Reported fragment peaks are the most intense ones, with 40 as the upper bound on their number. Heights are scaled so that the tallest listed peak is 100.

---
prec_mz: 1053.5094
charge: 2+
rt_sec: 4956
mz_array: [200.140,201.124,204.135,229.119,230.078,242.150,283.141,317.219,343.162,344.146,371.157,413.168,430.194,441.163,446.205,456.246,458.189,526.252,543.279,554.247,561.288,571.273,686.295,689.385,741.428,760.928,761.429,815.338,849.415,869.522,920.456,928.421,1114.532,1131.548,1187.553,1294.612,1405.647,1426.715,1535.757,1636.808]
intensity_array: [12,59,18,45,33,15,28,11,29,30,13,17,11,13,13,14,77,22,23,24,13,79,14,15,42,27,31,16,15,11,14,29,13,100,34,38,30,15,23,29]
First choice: DIDNIIQYPNAC[+57.0215]KDELGK
Reliability: confident
Alternatives: nothing close
Molecular formula: C90H144N24O32S
Matched intensity: 73%
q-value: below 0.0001
Residues the ladder does not order: D1-I2, I6-Q7, P9-N10, D14-E15, G17-K18
Ions assigned: 201.12 = a2, 204.14 = y2, 229.12 = b2, 230.08 = internal DN, 242.15 = internal IQ, 283.14 = internal PNA, 317.22 = y3, 343.16 = internal IDN, 344.15 = b3, 430.19 = a4, 441.16 = b4-NH3, 446.21 = internal YPNA, 456.25 = internal IDNI, 458.19 = b4, 543.28 = y5-H2O, 554.25 = b5-NH3, 561.29 = y5, 571.27 = b5, 686.30 = internal PNAC[+57.0215]KD, 689.39 = y6, 849.42 = y7, 920.46 = y8, 1114.53 = y10-NH3, 1131.55 = y10, 1294.61 = y11, 1405.65 = y12-NH3, 1535.76 = y13

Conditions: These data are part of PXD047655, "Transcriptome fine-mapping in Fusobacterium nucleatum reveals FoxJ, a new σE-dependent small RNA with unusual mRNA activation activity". Sampled organism(s): Fusobacterium nucleatum subsp. nucleatum ATCC 23726. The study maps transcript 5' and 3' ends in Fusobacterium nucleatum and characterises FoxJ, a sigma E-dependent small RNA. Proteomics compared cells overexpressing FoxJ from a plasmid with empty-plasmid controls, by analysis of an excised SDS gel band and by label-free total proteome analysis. Recorded for this sample: strain: ATCC 23726; material: cells; genome: NZ_CP028109.1. Protease: trypsin. Instrument: Orbitrap Fusion, HCD.